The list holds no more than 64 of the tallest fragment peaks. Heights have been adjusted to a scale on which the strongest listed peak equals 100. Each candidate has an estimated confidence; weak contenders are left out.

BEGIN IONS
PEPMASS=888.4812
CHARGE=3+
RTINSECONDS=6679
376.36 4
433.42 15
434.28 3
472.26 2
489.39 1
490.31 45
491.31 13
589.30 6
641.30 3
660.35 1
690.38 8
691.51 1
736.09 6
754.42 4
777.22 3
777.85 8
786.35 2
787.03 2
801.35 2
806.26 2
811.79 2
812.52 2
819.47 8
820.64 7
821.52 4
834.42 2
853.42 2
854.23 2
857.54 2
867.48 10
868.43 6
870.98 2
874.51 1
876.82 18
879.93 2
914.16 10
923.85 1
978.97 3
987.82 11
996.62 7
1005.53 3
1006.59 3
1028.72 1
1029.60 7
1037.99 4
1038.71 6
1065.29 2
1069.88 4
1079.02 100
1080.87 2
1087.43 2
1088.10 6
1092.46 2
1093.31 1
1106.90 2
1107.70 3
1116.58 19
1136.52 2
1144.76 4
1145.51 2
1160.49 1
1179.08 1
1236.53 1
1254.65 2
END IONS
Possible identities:
- [TMT6plex]-AINILLEGNSDTTSWETVGGK[TMT6plex] [0.99]
Formula: C111[13C]8H193N27[15N]2O39
Monoisotopic mass: 2662.4220 Da
Share of listed intensity explained: 69%
Bond coverage: 13 of 20
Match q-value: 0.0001
Protein match: Ubiquitin-associated protein 2 (Ubap2, Q91VX2)
Taxon: Mus musculus
Neutral mass: 2662.422 Da
Order not fixed by the main ion series: A1-I4, G8-T12
Peak identities:
y1: 376.36
y2: 433.42
y2 iso1: 434.28
y3-H2O: 472.26
y3: 490.31
y3 iso1: 491.31
y4: 589.30
b4: 641.30
y5: 690.38
y5 iso1: 691.51
b12^2: 736.09
b5: 754.42
b13-H2O^2 or b13-NH3^2: 777.85
y6: 819.47
b6: 867.48
b6 iso1: 868.43
b15-H2O^2: 914.16
b16^2: 987.82
b7: 996.62
y7: 1005.53
b17^2: 1037.99
b18-H2O^2: 1079.02
y8: 1092.46
y8 iso1: 1093.31
b20^2: 1144.76

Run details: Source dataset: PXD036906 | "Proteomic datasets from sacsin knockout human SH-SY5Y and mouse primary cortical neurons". The sample was taken from Mus musculus. The digestion used trypsin. Fragmentation type: CID. Expect fragment mass errors of up to 0.5 m/z.